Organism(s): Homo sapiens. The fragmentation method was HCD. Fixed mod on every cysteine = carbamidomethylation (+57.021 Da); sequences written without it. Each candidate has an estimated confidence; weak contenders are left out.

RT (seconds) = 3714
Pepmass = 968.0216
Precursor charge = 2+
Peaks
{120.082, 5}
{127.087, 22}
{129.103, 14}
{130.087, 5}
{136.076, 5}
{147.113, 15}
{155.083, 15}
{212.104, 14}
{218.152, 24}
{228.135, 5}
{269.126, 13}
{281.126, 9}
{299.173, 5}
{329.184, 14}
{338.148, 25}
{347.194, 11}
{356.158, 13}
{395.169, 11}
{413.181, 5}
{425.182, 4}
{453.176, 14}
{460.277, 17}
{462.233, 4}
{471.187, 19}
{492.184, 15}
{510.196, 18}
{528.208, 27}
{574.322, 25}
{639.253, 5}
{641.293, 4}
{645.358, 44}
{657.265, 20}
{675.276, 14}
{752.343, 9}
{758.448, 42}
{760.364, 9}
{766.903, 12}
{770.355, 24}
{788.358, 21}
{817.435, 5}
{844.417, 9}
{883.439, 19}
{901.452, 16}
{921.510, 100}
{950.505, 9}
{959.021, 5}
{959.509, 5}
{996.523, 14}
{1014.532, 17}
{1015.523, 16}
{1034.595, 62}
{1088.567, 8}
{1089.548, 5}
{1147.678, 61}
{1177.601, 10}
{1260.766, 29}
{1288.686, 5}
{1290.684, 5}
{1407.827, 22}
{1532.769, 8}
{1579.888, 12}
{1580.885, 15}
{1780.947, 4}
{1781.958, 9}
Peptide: GPGGSGDFLLIYLANLEAK
Match probability: 99%
Modified residues: none
Precursor error: +7.1 ppm
Bonds covered: 17 of 18
Taxon: Homo sapiens
Measured neutral mass: 1934.029 Da
Order not shown by the fragments: G1-P2
Explained peaks: imm F 120.082, a2 127.087, y1-H2O 129.103, y1-NH3 130.087, imm Y 136.076, y1 147.113, b2 155.083, b3 212.104, y2 218.152, int NL 228.135, b4 269.126, int LAN 299.173, y3-H2O 329.184, b5-H2O 338.148, y3 347.194, b5 356.158, b6-H2O 395.169, b6 413.181, y4 460.277, int PGGSGD 471.187, b7-H2O 510.196, b7 528.208, y5 574.322, y6 645.358, b8-H2O 657.265, b8 675.276, y7 758.448, a9 760.364, b9-H2O 770.355, b9 788.358, b10-H2O 883.439, b10 901.452, y8 921.510, parent-H2O++ 959.021, parent-NH3++ 959.509, b11-H2O 996.523, b11 1014.532, y9 1034.595, y10 1147.678, b12 1177.601, y11 1260.766, b13 1290.684, y12 1407.827, y14 1579.888, y14 isotope 1580.885, y17 1780.947, y17 isotope 1781.958